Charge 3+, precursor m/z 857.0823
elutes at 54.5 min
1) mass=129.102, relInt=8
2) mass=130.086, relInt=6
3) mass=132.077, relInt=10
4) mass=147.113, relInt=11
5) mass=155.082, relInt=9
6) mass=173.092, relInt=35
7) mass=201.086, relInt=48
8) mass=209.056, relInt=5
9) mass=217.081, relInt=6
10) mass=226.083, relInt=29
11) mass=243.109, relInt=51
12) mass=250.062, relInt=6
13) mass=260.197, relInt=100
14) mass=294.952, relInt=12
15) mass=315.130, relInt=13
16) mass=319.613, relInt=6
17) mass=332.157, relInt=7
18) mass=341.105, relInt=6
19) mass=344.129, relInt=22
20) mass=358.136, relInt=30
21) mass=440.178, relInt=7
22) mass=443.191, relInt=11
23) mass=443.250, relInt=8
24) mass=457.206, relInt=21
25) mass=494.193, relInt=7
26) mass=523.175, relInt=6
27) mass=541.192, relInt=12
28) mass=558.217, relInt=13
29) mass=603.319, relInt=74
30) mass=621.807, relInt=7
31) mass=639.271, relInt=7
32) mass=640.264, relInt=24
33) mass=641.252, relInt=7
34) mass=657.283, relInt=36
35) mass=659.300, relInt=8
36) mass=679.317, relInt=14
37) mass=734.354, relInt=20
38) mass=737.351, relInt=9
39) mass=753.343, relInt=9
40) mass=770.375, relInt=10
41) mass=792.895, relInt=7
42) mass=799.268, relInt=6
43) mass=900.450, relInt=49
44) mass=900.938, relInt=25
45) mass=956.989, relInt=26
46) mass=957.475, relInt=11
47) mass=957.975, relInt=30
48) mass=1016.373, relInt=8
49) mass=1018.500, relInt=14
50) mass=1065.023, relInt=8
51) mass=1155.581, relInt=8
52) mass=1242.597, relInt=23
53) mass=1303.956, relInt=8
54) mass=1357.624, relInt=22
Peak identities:
147.113 y1 +K
260.197 y2 +I
603.319 y5 +PMD
734.354 y6 +M
1018.500 y9 +GNI
1155.581 y10 +H
1242.597 y11 +S
621.807 y11++
1357.624 y12 +N(+0.98)
679.317 y12++
900.450 y16++
956.989 y17++ +I
201.086 b2 +AE
315.130 b3 +N
443.191 b4 +Q
558.217 b5 +D
657.283 b6 +V
770.375 b7 +I
129.102 y1-H2O
130.086 y1-NH3
541.192 b5-NH3
639.271 b6-H2O
640.264 b6-NH3
753.343 b7-NH3
173.092 a2
217.081 internal SE
243.109 internal NQ
344.129 internal PMD
358.136 internal NQD
443.250 internal ISEI
457.206 internal NQDV
Peptide candidates:
#1 AENQDVISEILN(+0.98)SHGNIMPMDIK 0.99
Modifications: deamidation on N12
Monoisotopic mass: 2568.2200 Da
Error: +2.0 ppm
Share of listed intensity explained: 76%
Source protein: tRNA (cytosine(34)-C(5))-methyltransferase, mitochondrial (NSUN3, Q9H649)
Position in protein: 270-292
Taxon: Homo sapiens
Neutral mass: 2568.225 Da
Stretches of unproven order: A1-E2, S8-L11, G15-I17, P19-D21

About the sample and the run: The sample derives from Homo sapiens. Proteins were digested with trypsin. These are HCD spectra.